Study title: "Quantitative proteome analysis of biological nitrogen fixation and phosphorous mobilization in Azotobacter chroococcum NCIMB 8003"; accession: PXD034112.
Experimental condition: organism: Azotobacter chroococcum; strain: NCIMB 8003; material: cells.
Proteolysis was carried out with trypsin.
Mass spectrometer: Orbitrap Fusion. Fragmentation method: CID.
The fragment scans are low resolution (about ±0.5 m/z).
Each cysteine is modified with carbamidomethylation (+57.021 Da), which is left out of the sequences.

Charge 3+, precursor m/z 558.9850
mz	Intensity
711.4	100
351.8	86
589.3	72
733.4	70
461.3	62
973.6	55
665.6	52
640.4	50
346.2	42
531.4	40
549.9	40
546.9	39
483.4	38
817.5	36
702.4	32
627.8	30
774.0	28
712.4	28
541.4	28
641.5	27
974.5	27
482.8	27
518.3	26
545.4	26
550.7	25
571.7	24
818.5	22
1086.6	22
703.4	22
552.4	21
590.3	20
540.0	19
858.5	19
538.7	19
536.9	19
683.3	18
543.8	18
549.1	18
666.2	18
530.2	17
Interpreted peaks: 346.2 y4 | 351.8 y7^2 | 461.3 y5 | 482.8 y9^2 | 518.3 y10^2 | 541.4 a5 | 543.8 b10^2 | 552.4 b5-NH3 | 589.3 y6 | 590.3 y6 isotope | 640.4 b6 | 641.5 b6 isotope | 665.6 b12^2 | 702.4 y7 | 711.4 b7 | 712.4 b7 isotope | 817.5 y8 | 818.5 y8 isotope | 858.5 b8 | 973.6 b9 | 974.5 b9 isotope | 1086.6 b10
Call: LRGEIAAFDIKDAAGK - 0.99
Modified residues: none; Error: +13.8 ppm; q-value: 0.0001; Neutral mass: 1673.933 Da; Order not fixed by the main ion series: L1-A6, A13-K16